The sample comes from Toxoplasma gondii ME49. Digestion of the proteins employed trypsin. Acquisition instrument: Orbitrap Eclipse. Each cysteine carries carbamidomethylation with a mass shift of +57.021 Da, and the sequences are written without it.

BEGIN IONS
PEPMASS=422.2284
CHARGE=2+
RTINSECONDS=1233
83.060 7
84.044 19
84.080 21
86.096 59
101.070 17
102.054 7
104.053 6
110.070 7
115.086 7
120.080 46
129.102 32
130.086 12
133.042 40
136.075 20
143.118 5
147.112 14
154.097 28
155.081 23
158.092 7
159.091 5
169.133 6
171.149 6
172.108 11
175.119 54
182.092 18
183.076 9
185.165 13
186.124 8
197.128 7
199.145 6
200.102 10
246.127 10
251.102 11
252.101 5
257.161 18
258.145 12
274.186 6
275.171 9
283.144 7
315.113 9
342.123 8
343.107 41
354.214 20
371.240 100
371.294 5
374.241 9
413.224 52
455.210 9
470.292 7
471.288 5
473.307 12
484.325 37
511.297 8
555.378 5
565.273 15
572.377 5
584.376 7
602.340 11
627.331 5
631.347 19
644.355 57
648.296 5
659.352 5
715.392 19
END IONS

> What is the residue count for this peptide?
Length: 7 residues.

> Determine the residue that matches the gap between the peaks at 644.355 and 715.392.
Subtraction gives 71.037, which matches the residue mass of alanine (A) (71.037).

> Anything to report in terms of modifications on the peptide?
No, there is none to report.

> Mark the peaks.
Q-NH3 immonium = 84.044 | L/I immonium = 86.096 | a1 = 101.070 | C(cam) immonium = 133.042 | y1-NH3 = 158.092 | int. PV-CO = 169.133 | a2 = 172.108 | y1 = 175.119 | b2-H2O = 182.092 | b2-NH3 = 183.076 | int. PV = 197.128 | b2 = 200.102 | y2-NH3 = 257.161 | y2 = 274.186 | b3-H2O = 342.123 | b3-NH3 = 343.107 | y3-NH3 = 354.214 | y3 = 371.240 | p-H2O 2+ = 413.224 | b4-H2O = 455.210 | y4 = 484.325 | y5-NH3 = 627.331 | y5 = 644.355 | y6 = 715.392

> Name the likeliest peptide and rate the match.
QACLPVR [confident, 99%]

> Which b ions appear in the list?
b2.

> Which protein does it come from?
MIF4G-like type 2 domain-containing protein (TGME49_249610, S8G0Q1), residues 398 to 404.

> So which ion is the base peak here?
Ion y3 is the peak at m/z 371.240: the last 3 residues (PVR), charge 1+.

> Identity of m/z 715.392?
m/z 715.392 is identified as y6, representing the last 6 residues (ACLPVR), charge 1+.